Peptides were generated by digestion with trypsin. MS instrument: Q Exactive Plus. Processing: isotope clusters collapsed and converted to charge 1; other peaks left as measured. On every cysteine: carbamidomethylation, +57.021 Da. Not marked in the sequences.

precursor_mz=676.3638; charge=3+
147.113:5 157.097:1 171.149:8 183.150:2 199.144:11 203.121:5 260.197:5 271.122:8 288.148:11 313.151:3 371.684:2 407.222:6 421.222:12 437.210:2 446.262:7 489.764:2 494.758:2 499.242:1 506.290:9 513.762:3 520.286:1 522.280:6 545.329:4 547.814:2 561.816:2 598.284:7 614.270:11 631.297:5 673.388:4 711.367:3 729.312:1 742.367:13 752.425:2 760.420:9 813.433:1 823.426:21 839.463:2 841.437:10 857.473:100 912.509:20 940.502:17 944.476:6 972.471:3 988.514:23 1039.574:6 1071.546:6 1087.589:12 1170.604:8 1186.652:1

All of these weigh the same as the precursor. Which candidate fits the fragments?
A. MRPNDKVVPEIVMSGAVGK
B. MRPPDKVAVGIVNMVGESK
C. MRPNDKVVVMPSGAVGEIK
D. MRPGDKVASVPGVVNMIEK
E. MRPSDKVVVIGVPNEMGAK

Option C: MRPNDKVVVMPSGAVGEIK. How many b and y ions match? 11 for A, 2 for B, 22 for C, 3 for D and 2 for E.

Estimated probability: 0.99
Marked peaks: y1 at 147.11, int. VG at 157.10, int. VV-CO at 171.15, int. VV at 199.14, y2 at 260.20, b2-NH3 at 271.12, b2 at 288.15, int. PSGA at 313.15, b6++ at 371.68, b7++ at 421.22, y4 at 446.26, y10++ at 494.76, b4 at 499.24, b9++ at 520.29, y5 at 545.33, b5 at 614.27, y7 at 673.39, b6 at 742.37, y8 at 760.42, y16-NH3++ at 813.43, b7-H2O at 823.43, y9-H2O at 839.46, b7 at 841.44, y9 at 857.47, a8 at 912.51, b8 at 940.50, y10 at 988.51, b9 at 1039.57, y11 at 1087.59, b10 at 1170.60, y12 at 1186.65